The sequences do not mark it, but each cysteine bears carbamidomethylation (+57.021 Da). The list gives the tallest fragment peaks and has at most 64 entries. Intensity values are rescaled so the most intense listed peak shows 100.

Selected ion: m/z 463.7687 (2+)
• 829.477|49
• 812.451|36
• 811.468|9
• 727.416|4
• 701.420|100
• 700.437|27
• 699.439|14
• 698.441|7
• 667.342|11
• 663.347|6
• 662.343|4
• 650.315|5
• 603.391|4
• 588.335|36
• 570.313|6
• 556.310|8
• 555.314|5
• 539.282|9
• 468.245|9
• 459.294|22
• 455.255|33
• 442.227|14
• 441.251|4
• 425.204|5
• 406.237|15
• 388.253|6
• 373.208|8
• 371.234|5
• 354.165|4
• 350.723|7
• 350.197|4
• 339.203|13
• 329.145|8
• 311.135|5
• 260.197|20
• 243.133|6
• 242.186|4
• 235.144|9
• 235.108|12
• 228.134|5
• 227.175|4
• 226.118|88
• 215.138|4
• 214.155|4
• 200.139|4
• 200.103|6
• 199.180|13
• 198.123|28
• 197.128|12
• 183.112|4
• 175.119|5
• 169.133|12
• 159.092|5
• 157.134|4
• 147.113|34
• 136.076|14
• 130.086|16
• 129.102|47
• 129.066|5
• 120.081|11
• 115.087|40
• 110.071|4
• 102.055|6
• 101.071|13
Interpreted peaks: 147.113: y1 +K; 260.197: y2 +L; 459.294: y4 +QA; 588.335: y5 +E; 701.420: y6 +L; 829.477: y7 +Q; 226.118: b2 +PQ; 339.203: b3 +L; 468.245: b4 +E; 667.342: b6 +QA; 129.102: y1-H2O; 130.086: y1-NH3; 242.186: y2-H2O; 811.468: y7-H2O; 812.451: y7-NH3; 406.237: y7-H2O^2; 650.315: b6-NH3; 198.123: a2; 455.255: precursor-NH3^2; 200.103: int QA; 215.138: int LE-CO; 243.133: int LE; 311.135: int EQA-H2O; 329.145: int EQA; 442.227: int LEQA; 101.071: imm(Q); 102.055: imm(E)
ID: PQLEQALK [0.65] or QPLEQALK [0.10]
Neutral mass: 925.523 Da

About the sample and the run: The peptides result from digestion with trypsin. Acquisition: HCD on Orbitrap Exploris 480.